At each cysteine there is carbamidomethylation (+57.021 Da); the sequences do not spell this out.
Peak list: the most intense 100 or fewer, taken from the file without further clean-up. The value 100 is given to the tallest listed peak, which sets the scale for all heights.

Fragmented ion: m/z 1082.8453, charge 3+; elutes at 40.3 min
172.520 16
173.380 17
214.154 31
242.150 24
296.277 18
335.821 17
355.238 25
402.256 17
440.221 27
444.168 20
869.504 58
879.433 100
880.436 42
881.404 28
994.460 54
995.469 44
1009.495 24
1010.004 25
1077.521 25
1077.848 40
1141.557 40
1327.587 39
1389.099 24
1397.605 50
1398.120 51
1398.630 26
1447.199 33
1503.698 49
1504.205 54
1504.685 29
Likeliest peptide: QILVGSEAEVHYYETSLDAFDPVGATNHPS
Est. probability: 60%
Alternatives: n/a
Measured neutral mass: 3245.514 Da
Peaks accounted for:
y(9)+	879.433
y(9)++	440.221
y(10)+ +D	994.460
y(13)+ +DAF	1327.587
b(2)+ +QI	242.150
b(3)+ +L	355.238
a(2)+	214.154
y(9)+ isotope	880.436
y(10)+ isotope	995.469

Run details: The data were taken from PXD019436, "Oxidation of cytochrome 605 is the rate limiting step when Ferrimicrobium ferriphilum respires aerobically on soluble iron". The specimen is from Ferrimicrobium acidiphilum DSM 19497. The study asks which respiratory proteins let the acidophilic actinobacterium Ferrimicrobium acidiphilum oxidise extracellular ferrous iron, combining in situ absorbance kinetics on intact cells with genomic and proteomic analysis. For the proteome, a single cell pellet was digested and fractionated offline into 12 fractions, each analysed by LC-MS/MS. Conditions of this sample: strain: DSM 19497; material: cells. Proteins were proteolysed with trypsin. Instrument: Orbitrap Fusion, HCD.